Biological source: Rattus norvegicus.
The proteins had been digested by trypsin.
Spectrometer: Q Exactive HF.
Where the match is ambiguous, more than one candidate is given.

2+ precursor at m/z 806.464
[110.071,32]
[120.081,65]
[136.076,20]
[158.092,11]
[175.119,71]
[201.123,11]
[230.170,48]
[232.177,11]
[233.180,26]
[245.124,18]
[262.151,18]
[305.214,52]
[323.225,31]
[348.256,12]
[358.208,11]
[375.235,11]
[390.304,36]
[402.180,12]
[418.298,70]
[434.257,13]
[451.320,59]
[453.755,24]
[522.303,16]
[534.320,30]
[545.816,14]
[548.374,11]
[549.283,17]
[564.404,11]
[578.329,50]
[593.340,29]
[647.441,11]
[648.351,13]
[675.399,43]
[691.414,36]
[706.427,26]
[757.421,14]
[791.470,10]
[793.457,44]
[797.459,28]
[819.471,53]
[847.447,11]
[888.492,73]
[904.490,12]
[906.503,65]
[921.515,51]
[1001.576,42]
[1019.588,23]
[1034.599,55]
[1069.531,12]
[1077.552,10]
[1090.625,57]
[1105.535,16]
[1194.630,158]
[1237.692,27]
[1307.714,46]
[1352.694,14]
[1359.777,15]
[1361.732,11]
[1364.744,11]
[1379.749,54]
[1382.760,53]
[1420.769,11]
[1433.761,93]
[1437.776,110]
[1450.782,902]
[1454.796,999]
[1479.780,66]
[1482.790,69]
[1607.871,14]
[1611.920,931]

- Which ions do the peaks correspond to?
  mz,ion
175.119,y1 +R
262.151,y2 +S
375.235,y3 +I
522.303,y4 +F
593.340,y5 +A
706.427,y6 +I
793.457,y7 +S
921.515,y8 +Q
1034.599,y9 +L
1194.630,y10 +C[+57.0215]
418.298,b1 +[+304.2071]-L
578.329,b2 +C[+57.0215]
691.414,b3 +L
819.471,b4 +Q
906.503,b5 +S
1019.588,b6 +I
1090.625,b7 +A
1237.692,b8 +F
158.092,y1-17
245.124,y2-17
358.208,y3-17
904.490,y8-17
888.492,b5-18
1001.576,b6-18
390.304,a1
797.459,precursor-18^2
1611.920,precursor
402.180,int(C[+57.0215]LQ)
120.081,imm. F
305.214,intact tag

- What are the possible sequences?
  #1 [+304.2071]-LC[+57.0215]LQSIAFISR (confidence 99%)

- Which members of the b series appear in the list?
  b1, b2, b3, b4, b5, b6, b7 and b8.